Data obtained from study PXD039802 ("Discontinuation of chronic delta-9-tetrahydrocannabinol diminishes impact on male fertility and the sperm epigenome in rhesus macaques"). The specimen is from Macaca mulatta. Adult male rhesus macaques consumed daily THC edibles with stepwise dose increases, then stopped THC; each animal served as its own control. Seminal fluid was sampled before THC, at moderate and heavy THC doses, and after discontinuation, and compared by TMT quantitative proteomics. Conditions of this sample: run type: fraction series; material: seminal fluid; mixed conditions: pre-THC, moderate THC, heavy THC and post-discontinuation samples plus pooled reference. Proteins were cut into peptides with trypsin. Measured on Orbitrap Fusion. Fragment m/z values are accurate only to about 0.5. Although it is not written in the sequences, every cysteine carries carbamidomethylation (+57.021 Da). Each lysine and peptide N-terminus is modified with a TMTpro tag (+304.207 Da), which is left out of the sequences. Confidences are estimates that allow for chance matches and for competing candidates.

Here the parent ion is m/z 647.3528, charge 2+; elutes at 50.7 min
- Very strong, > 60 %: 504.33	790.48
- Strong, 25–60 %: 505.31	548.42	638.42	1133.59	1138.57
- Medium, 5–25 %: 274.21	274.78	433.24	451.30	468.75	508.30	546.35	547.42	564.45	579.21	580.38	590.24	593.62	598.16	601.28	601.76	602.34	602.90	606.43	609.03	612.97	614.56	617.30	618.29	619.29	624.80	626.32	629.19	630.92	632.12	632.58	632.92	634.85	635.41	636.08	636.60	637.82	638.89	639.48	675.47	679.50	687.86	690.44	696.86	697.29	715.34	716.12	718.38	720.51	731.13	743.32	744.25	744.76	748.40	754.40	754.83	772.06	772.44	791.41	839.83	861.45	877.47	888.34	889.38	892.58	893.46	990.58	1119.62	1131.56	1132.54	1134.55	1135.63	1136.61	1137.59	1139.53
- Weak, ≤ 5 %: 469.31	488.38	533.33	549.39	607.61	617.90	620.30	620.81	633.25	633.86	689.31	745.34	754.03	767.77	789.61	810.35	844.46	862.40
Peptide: QLEDSLER
Posterior probability: 99%
Other possibilities: none
Mods: only the fixed ones | Calculated mass: 1292.6897 Da | Error: +1.1 ppm | Bonds covered: 7 of 7 | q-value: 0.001 | Residues whose order the peaks leave open: none
Peak assignments:
790.48 b4
504.33 y4
505.31 y4 M+1
638.42 prec-H2O^2+
1119.62 b7
619.29 y5
675.47 b3
791.41 b4 M+1
861.45 y7
602.34 y5-NH3
433.24 b1
772.44 b4-H2O
601.28 y5-H2O
748.40 y6
877.47 b5
990.58 b6
546.35 b2
620.30 y5 M+1
844.46 y7-NH3
862.40 y7 M+1